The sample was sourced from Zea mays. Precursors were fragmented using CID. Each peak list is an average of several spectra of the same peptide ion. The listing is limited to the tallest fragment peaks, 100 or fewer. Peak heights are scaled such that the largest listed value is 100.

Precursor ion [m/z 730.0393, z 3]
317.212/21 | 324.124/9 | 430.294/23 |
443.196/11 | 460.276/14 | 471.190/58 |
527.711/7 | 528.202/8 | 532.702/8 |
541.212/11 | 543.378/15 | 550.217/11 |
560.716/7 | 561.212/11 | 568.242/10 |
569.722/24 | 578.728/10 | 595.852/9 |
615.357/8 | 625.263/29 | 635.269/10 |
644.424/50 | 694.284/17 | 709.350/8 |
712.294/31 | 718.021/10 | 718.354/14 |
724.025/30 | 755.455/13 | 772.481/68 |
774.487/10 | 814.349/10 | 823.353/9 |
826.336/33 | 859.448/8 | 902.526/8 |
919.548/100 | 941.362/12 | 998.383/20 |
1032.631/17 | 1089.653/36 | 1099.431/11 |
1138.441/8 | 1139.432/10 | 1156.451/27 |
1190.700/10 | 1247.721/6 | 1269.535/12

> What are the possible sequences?
HADFPGSNN[Deamidated]GTGLFQTIIGLK [0.98]

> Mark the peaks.
317.212 [y3], 324.124 [b3], 430.294 [y4], 443.196 [a4], 460.276 [y8++], 471.190 [b4], 528.202 [internal PGSNN[Deamidated]G], 541.212 [b11-H2O++], 543.378 [y5], 550.217 [b11++], 568.242 [b5], 569.722 [b12-H2O++], 578.728 [b12++], 595.852 [y11++], 615.357 [y12-H2O++], 625.263 [b6], 635.269 [b13++], 644.424 [y6], 694.284 [b7-H2O], 712.294 [b7], 724.025 [precursor-H2O+++], 755.455 [y7-NH3], 772.481 [y7], 814.349 [b16-H2O++], 823.353 [b16++], 826.336 [b8], 859.448 [y17++], 902.526 [y8-NH3], 919.548 [y8], 941.362 [b9], 998.383 [b10], 1032.631 [y9], 1089.653 [y10], 1099.431 [b11], 1138.441 [b12-H2O], 1139.432 [b12-NH3], 1156.451 [b12], 1190.700 [y11], 1247.721 [y12], 1269.535 [b13]

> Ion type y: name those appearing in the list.
y3, y4, y5, y6, y7, y8, y9, y10, y11, y12 and y17.

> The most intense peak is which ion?
That peak, m/z 919.548, is y8: the last 8 residues (FQTIIGLK), charge 1+.